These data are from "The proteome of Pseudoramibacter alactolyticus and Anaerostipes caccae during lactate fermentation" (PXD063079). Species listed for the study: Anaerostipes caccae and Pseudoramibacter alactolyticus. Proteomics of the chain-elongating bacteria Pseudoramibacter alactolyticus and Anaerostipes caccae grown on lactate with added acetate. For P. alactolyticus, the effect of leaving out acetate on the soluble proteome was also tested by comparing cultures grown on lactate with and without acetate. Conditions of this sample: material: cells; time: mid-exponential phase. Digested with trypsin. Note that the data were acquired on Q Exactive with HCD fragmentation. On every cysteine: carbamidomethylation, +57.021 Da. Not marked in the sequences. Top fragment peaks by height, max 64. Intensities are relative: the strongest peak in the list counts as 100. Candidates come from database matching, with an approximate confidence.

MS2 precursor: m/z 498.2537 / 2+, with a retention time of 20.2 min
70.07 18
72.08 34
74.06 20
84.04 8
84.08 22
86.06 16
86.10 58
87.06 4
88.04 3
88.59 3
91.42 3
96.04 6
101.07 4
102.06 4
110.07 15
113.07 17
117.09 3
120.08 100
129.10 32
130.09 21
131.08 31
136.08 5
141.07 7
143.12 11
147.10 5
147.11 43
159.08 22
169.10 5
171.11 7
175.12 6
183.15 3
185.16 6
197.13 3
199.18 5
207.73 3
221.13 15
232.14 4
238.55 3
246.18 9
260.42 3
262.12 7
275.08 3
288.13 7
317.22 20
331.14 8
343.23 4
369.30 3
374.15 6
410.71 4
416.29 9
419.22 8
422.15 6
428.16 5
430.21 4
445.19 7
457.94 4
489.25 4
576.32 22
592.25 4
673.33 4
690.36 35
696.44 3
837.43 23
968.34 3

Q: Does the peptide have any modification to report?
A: Nope.

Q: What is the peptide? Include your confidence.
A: GTFNCVAVK [secure]

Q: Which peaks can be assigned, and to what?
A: 147.11 [y(1)]; 246.18 [y(2)]; 317.22 [y(3)]; 416.29 [y(4)]; 576.32 [y(5)]; 690.36 [y(6)]; 837.43 [y(7)]; 419.22 [y(7) 2+]; 159.08 [b(2)]; 129.10 [y(1)-H2O]; 130.09 [y(1)-NH3]; 673.33 [y(6)-NH3]; 410.71 [y(7)-NH3 2+]; 141.07 [b(2)-H2O]; 288.13 [b(3)-H2O]; 131.08 [a(2)]; 489.25 [precursor-H2O 2+]; 143.12 [int. VA-CO]; 171.11 [int. VA]; 262.12 [int. FN]; 275.08 [int. NC]; 331.14 [int. CVA]; 422.15 [int. FNC]; 430.21 [int. CVAV]; 445.19 [int. NCVA]; 72.08 [immonium V]; 74.06 [immonium T]; 84.08 [immonium K-NH3]; 87.06 [immonium N]; 120.08 [immonium F]